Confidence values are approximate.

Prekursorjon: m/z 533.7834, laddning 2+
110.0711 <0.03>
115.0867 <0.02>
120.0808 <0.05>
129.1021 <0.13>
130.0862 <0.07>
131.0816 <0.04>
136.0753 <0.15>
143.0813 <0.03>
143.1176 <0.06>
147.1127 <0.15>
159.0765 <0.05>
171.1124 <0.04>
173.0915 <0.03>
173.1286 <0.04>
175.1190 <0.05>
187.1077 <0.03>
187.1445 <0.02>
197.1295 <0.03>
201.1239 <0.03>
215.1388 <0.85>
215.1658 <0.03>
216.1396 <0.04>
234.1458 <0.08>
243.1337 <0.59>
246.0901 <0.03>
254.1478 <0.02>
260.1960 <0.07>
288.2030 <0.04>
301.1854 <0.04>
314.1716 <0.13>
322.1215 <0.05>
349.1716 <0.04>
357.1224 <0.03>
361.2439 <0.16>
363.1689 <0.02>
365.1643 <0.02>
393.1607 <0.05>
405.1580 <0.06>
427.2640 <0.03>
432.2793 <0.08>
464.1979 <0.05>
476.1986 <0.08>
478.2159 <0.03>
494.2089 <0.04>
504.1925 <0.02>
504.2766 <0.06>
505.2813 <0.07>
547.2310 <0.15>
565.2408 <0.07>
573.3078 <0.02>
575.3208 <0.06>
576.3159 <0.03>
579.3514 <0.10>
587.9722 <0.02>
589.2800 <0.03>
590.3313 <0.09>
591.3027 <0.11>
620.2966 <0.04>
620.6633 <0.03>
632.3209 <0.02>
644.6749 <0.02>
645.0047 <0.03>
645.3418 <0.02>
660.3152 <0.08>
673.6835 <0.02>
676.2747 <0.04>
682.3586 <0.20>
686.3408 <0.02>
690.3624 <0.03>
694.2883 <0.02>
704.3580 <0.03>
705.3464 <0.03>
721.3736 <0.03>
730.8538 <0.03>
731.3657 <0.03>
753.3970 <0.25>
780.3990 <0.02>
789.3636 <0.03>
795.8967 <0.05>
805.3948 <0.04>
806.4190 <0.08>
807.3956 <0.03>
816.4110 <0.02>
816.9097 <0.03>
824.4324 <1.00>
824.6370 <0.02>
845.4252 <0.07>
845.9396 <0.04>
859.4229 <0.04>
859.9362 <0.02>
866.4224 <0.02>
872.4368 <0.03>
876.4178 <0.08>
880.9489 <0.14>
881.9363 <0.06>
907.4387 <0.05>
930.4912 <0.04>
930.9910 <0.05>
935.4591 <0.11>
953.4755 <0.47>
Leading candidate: IEAACFATIK, confident, 99%
PTMs: none | Molecular formula: C48H79N11O14S | Share of listed intensity explained: 59% | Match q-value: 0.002 | Measured neutral mass: 1065.552 Da
What each peak is: 824.4324 [y_8]; 215.1388 [a_2]; 243.1337 [b_2]; 953.4755 [y_9]; 753.3970 [y_7]; 682.3586 [y_6]; 361.2439 [y_3]; 147.1127 [y_1]; 129.1021 [y_1-H2O]; 314.1716 [b_3]; 935.4591 [y_9-H2O]; 579.3514 [y_5]; 432.2793 [y_4]; 806.4190 [y_8-H2O]; 260.1960 [y_2]; 130.0862 [y_1-NH3]; 393.1607 [internal AACF]; 322.1215 [internal ACF]; 120.0808 [immonium F]; 216.1396 [a_2 iso1]; 173.0915 [internal AT]; 143.0813 [internal AA]; 789.3636 [b_8-H2O]; 246.0901 [internal AAC]; 115.0867 [internal AA-CO]

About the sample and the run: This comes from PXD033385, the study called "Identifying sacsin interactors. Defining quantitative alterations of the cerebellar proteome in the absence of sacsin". Species listed for the study: Homo sapiens and Mus musculus. The sample: strain: C57BL/6; material: cerebellum; genotype: wild type; extract: whole tissue lysate (8 M urea); method: Orbitrap Exploris 480. The digest was prepared with trypsin. Ions fragmented via HCD.